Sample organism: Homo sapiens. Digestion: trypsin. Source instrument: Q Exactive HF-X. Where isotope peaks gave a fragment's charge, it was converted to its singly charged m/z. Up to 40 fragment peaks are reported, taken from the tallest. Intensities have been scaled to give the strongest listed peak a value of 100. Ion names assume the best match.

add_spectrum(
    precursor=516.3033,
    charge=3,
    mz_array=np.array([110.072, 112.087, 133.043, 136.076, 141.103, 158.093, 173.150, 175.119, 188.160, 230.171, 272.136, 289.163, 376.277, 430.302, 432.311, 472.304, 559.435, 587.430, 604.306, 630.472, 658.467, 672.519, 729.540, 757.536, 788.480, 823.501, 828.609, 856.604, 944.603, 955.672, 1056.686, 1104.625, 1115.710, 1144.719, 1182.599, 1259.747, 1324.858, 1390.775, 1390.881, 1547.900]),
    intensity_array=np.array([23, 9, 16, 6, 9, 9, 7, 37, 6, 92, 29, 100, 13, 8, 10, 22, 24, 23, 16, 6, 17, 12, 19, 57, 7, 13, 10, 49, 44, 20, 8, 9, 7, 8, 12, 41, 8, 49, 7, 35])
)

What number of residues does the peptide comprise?
The peptide has 9 residues.

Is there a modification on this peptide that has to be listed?
Yes. Reportable: a TMT 6/10/11-plex tag on the N-terminus and a TMT 6/10/11-plex tag on K1.

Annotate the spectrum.
ion	m/z
y1	175.119
y2	289.163
y5	604.306
b1	587.430
b4++	472.304
b5	1056.686
y1-NH3	158.093
y2-NH3	272.136
a1	559.435
a2	672.519
imm(R-NH3)	112.087
cleaved tag	230.171

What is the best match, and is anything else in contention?
(tmt)-K(tmt)IQDLSDNR - 99%

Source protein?
Kinetochore protein Nuf2 (NUF2, Q9BZD4), residues 299 to 307.

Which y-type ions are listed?
y1, y2 and y5.

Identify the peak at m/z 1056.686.
The m/z 1056.686 peak is b5, meaning the first 5 residues (KIQDL), charge 1+.

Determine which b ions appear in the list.
b1, b4 and b5.